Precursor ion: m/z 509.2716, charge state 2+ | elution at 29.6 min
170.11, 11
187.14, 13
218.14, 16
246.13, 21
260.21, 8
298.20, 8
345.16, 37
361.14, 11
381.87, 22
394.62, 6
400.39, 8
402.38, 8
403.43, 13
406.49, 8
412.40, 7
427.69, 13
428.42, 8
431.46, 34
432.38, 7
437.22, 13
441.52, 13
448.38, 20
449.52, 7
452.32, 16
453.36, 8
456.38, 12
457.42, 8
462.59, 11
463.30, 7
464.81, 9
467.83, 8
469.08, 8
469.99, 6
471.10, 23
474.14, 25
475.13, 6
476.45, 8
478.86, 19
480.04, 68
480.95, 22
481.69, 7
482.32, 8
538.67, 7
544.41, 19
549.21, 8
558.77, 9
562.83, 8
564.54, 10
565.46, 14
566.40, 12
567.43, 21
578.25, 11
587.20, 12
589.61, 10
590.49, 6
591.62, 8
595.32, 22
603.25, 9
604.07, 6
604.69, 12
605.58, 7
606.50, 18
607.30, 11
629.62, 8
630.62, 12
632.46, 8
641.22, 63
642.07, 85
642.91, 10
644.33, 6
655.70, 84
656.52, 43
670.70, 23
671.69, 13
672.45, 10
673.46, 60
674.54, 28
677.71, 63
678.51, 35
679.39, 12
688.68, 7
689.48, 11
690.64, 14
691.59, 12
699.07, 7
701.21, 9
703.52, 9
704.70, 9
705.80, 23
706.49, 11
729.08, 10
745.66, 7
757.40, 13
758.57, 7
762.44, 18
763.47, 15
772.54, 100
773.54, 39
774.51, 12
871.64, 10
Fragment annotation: 431.46 y4+ | 544.41 y5+ +L | 673.46 y6+ +E | 772.54 y7+ +V | 452.32 y8++ +M | 246.13 b2+ +NM | 345.16 b3+ +V | 644.33 b6+ +ELG | 218.14 a2+ | 432.38 y4+ iso1 | 674.54 y6+ iso1 | 773.54 y7+ iso1
Putative peptide: NMVELGQVK, probability 99%
Calculated mass: 1016.5325 Da
Matched intensity: 22%
Species: Homo sapiens
Neutral mass: 1016.529 Da

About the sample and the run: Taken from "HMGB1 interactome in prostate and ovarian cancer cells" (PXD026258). Source species: Homo sapiens. Conditions of this sample: material: cancer cells. The peptides come from proteins digested with trypsin. MS/MS on LTQ Orbitrap Velos, fragmentation by CID. Low-resolution MS/MS; allow 0.5 m/z on fragment masses.